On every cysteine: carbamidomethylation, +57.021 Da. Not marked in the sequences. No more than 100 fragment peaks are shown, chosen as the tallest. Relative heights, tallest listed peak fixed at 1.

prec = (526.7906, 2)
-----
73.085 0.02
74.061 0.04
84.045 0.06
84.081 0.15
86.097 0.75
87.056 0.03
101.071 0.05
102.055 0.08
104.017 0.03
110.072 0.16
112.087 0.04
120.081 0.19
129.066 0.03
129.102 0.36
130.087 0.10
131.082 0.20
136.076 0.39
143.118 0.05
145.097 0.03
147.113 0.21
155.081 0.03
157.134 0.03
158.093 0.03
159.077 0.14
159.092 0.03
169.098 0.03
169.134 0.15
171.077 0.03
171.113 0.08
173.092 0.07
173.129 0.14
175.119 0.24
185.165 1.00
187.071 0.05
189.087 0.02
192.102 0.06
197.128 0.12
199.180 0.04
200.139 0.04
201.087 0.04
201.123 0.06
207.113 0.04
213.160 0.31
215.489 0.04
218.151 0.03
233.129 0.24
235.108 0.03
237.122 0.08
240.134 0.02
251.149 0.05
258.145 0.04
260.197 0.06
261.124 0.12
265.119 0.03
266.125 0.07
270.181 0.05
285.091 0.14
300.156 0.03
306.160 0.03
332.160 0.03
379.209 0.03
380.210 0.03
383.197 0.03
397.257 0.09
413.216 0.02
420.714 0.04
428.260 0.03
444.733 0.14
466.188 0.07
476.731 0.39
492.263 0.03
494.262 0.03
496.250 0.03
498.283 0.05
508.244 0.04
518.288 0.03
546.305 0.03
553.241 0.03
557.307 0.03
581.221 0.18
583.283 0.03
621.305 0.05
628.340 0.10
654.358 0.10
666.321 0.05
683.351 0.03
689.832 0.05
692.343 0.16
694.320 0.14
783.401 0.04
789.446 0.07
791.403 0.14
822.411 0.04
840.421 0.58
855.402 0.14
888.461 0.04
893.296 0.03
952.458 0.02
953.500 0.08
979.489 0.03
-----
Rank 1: VLGEEGAHIK (0.99)
Modifications: none
Calculated monoisotopic mass: 1051.5662 Da
Mass error: +0.4 ppm
Explained intensity: 46%
Bond coverage: 7 of 9
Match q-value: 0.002
Taxon: Ectocarpus siliculosus
Neutral mass: 1051.567 Da
Cleavage: one end was not made by the enzyme
Order not fixed by the main ion series: E5-A7
Annotation: 185.165 (a2); 86.097 (Imm-L/I); 840.421 (y8); 129.102 (y1-H2O); 213.160 (b2); 147.113 (y1); 110.072 (Imm-H); 84.081 (Imm-K-NH3); 444.733 (b9-H2O^2+); 130.087 (y1-NH3); 654.358 (y6); 397.257 (y3); 953.500 (y9); 102.055 (Imm-E); 266.125 (internal GAH); 260.197 (y2); 84.045 (Imm-E-H2O); 270.181 (b3); 420.714 (y8^2+); 822.411 (y8-H2O); 888.461 (b9-H2O); 783.401 (y7); 383.197 (y7-H2O^2+); 300.156 (internal LGE); 379.209 (internal GAHI)

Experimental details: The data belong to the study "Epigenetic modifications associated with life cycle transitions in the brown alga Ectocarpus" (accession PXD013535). Origin (species): Ectocarpus siliculosus. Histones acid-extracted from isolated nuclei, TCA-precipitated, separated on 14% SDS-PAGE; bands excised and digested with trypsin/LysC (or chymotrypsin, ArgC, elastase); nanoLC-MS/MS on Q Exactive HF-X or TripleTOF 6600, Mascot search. Cleaved with trypsin. Mass spectrometer: Q Exactive HF-X. Fragmentation method: HCD.